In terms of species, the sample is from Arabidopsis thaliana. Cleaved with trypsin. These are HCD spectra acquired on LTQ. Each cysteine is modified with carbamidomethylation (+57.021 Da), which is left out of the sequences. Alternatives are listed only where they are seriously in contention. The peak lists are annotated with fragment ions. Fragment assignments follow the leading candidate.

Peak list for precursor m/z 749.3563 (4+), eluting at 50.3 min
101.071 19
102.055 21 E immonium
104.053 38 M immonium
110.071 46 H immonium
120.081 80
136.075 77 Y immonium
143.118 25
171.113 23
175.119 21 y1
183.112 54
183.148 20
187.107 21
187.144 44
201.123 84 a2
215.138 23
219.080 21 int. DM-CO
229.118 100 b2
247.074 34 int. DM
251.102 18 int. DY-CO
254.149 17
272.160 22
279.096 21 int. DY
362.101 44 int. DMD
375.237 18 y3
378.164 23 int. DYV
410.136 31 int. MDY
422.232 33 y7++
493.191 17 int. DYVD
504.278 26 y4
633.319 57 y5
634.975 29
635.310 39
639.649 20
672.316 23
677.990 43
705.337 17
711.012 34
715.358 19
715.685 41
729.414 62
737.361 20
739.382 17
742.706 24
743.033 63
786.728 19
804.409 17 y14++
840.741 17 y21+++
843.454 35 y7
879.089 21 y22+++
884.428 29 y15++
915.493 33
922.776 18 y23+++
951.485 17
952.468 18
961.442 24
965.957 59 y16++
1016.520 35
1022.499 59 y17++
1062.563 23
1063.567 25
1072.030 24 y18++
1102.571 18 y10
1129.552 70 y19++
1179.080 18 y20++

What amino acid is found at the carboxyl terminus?
The residue is arginine (R).

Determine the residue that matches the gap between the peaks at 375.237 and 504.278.
gap=129.041; residue=glutamate (E); residue mass=129.043

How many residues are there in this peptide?
The peptide is 25 residues long.

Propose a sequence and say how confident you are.
LDMDYVDVLYCHRPDASTPIEETVR
Assignment confidence: very strong

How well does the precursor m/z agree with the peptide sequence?
The calculated m/z comes out at 749.3548, for an error of +2.1 ppm.

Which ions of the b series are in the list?
b2.

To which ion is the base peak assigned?
For m/z 229.118, the assignment is b2: the first 2 residues (LD), charge 1+.